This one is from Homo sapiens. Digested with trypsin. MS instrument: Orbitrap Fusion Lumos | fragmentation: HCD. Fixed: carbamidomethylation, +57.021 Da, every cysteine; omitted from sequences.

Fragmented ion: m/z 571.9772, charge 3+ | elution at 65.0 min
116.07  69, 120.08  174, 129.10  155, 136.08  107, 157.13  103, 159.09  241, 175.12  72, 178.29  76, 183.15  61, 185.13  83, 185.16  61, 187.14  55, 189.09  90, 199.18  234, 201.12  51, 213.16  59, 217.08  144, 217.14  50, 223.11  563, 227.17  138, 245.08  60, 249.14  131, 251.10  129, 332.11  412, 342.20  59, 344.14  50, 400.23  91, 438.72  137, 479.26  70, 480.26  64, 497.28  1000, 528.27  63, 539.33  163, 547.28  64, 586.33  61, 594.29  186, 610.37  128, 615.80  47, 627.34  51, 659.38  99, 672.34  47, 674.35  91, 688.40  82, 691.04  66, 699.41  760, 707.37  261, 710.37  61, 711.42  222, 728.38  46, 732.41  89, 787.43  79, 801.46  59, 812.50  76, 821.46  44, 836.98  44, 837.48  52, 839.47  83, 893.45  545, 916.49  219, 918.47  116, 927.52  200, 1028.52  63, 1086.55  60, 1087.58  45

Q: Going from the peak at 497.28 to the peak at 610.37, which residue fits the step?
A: The difference is 113.09, which corresponds to leucine or isoleucine (L/I), residue mass 113.08.

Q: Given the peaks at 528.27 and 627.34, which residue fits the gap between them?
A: Delta = 99.07; match: valine (V) (residue mass 99.07).

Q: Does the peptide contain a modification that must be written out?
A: No reportable modification.

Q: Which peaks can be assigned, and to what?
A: 120.08 imm. F, 157.13 a2, 175.12 y1, 185.13 b2, 249.14 y4^2, 344.14 internal EDV, 400.23 y3, 480.26 y4-NH3, 497.28 y4, 528.27 b5, 610.37 y5, 627.34 b6, 710.37 b7-H2O, 711.42 y6, 728.38 b7, 821.46 y7-H2O, 839.47 y7, 1086.55 b10-H2O, 1087.58 y9

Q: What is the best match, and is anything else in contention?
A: LAEDVVTFQTLPPQR
Assignment confidence: 99%
Alternative assignments: none in contention

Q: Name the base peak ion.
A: The peak at m/z 497.28 is the ion y4, which here means the last 4 residues (PPQR), charge 1+.

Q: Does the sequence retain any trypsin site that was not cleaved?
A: None present.

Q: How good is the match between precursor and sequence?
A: Theory gives m/z 571.9772; the error is then 0.0 ppm.